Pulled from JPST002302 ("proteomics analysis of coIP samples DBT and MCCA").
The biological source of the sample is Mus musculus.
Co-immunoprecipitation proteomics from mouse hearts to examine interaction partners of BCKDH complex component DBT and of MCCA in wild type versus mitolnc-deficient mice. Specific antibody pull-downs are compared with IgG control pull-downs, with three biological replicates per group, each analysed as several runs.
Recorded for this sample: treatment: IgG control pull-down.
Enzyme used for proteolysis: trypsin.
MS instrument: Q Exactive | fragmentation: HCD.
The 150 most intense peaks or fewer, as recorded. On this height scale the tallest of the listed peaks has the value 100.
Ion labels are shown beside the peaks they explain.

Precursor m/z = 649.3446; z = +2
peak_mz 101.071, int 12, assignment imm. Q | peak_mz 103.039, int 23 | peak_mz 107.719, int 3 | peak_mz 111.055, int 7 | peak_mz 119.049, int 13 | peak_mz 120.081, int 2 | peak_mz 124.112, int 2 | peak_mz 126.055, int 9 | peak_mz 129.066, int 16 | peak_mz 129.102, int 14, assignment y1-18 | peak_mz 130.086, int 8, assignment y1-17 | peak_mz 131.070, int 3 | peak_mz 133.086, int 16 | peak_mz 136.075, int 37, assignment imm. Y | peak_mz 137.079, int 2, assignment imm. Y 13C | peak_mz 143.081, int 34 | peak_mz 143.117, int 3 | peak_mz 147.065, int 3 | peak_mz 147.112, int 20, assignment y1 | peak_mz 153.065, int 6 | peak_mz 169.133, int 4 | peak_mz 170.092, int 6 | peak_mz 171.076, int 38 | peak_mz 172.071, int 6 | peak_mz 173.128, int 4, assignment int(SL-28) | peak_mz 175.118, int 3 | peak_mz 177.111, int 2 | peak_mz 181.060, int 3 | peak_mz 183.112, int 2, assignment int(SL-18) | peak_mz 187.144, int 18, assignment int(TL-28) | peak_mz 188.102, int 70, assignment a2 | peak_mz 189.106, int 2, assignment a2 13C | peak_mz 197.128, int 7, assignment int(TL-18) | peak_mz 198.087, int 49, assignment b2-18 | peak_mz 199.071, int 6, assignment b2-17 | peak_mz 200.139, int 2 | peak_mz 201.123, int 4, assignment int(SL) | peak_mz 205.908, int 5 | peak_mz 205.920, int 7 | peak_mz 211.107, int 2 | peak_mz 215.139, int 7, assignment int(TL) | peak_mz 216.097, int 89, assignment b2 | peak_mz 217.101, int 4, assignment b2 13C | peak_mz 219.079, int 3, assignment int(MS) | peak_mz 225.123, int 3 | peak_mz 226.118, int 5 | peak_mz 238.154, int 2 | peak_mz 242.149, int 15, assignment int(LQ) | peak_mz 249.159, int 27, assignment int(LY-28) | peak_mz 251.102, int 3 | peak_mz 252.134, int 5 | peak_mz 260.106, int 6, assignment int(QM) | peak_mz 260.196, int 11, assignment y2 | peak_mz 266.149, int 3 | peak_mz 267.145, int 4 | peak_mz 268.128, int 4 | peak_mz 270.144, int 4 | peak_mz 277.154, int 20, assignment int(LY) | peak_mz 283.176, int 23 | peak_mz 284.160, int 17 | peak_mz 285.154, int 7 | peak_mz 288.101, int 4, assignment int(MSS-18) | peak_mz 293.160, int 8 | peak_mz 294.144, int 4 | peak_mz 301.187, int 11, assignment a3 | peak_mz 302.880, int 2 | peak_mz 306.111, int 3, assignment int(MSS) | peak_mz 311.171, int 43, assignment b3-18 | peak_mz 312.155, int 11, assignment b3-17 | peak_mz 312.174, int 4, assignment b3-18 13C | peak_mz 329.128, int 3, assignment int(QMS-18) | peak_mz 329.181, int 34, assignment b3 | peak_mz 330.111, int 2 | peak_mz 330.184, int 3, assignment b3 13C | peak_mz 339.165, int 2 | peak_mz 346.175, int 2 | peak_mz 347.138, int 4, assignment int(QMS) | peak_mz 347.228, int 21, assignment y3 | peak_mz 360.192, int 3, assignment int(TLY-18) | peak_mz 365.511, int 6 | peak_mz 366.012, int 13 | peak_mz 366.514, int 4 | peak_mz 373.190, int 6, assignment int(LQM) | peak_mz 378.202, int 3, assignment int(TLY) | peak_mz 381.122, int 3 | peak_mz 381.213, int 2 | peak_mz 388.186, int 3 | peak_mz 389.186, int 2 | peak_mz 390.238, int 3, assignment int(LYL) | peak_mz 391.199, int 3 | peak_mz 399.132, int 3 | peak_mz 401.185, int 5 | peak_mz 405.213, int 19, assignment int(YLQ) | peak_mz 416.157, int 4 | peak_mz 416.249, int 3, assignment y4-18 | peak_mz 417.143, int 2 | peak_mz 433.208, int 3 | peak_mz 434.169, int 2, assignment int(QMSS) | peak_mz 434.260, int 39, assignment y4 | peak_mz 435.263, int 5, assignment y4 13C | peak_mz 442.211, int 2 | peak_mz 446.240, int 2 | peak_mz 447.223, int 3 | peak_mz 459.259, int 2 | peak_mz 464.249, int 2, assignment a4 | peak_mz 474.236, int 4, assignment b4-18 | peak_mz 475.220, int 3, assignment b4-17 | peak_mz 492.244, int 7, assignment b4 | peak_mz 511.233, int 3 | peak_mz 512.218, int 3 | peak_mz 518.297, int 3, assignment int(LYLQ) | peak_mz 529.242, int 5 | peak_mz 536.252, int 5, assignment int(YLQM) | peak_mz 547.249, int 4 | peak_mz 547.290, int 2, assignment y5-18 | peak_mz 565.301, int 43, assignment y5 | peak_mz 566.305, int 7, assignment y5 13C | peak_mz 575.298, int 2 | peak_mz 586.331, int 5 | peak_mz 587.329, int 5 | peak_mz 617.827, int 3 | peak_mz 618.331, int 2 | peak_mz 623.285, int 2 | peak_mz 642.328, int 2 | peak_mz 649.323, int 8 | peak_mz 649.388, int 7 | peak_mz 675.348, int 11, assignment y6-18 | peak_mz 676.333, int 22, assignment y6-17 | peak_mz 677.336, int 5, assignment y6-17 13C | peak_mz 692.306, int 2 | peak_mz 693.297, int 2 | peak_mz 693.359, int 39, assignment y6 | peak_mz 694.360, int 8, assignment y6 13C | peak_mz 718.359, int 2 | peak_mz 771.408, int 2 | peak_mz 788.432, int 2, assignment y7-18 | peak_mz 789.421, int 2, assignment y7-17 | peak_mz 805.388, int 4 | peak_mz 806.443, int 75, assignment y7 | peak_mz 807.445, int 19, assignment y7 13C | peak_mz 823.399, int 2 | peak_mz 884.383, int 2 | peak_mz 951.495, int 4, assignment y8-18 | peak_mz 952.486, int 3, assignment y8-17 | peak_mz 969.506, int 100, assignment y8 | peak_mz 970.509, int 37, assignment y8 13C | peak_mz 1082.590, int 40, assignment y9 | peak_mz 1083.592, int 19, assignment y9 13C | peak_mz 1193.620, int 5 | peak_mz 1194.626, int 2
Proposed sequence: NTLYLQMSSLK
Certainty: near certain, 99%
Chemical formula: C57H96N14O18S
Theoretical neutral mass: 1296.6748 Da
Precursor mass error: -0.1 ppm
Matched intensity: 71%
Backbone bonds with an ion: 9 of 10